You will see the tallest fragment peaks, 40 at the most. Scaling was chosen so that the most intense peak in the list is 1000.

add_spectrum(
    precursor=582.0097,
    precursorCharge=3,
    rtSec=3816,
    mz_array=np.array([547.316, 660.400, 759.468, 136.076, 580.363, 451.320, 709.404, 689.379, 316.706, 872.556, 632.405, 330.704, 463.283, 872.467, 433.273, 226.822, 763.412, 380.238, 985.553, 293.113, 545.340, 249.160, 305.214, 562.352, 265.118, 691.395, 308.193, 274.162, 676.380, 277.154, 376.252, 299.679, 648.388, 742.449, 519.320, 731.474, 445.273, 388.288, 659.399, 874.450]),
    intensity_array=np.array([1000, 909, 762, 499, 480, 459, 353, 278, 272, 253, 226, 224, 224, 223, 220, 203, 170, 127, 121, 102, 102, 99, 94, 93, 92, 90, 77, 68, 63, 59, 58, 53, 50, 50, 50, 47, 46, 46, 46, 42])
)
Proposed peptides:
1. [TMTpro]-QNIVLYEEK[TMTpro]	near certain, 99%
Mods: a TMTpro tag on the N-terminus and a TMTpro tag on K9
Mass error: +0.5 ppm
Explained intensity: 75%
Bonds covered: 8 of 8
Source protein: Ribonuclease G (cafA, Q6MGS1)
Position in protein: 269-277
Taxon: Bdellovibrio bacteriovorus
Measured neutral mass: 1743.007 Da
Fragment matches:
547.32 → b2
660.40 → b3
759.47 → b4
136.08 → Imm-Y
580.36 → y2
451.32 → y1
709.40 → y3
872.56 → b5
632.41 → a3
872.47 → y4
433.27 → b1
985.55 → y5
293.11 → int(YE)
249.16 → int(LY-CO)
305.21 → cleaved tag
562.35 → y2-H2O
265.12 → int(YE-CO)
691.40 → y3-H2O
277.15 → int(LY)
742.45 → b4-NH3
519.32 → a2
731.47 → a4
Another precursor seems to contribute: [TMTpro]-ASPEYQSMSALVR, charge 3, m/z 581.64; its peaks: b2 463.28, y5 545.34, y6 676.38, b4 689.38, y7 763.41

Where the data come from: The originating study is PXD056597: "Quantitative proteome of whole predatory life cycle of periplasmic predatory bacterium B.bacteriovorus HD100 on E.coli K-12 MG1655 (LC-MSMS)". Species of origin: Bdellovibrio bacteriovorus HD100. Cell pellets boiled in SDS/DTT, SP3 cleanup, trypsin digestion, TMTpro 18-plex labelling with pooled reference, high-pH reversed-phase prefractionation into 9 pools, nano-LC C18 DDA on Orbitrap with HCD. Experimental condition: strain: HD100 and K-12 MG1655; material: cell pellet; genotype: wild type; medium: Ca/HEPES buffer. enzyme=trypsin. Acquisition instrument: Orbitrap Fusion Lumos.